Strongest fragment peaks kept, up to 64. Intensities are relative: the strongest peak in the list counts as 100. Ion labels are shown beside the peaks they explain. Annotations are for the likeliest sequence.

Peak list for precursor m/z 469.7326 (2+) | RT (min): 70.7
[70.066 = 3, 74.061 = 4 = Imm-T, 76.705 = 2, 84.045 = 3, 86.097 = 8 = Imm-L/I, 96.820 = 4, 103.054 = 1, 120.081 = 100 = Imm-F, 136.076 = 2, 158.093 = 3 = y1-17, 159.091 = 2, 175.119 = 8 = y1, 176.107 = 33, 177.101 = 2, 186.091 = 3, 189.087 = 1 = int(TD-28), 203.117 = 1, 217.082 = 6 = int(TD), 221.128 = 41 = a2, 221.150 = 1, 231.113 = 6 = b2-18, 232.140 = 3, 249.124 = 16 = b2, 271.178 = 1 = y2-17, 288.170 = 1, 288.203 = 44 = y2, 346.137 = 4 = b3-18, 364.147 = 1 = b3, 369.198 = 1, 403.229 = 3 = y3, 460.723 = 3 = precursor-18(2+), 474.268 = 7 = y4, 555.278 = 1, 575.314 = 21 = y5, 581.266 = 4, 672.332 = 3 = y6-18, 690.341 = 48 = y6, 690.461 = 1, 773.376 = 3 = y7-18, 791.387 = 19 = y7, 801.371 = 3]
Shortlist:
1. FTDTADLR 99%
Mods: none | Elemental formula: C40H63N11O15 | Monoisotopic mass: 937.4505 Da | Explained intensity: 83% | Backbone bonds with an ion: 7 of 7

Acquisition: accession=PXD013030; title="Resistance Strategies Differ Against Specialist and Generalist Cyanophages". Recorded for this sample: organism: Synechococcus; treatment: uninfected. The protein sample was treated with trypsin for digestion. Spectra from Q Exactive, fragmentation method HCD.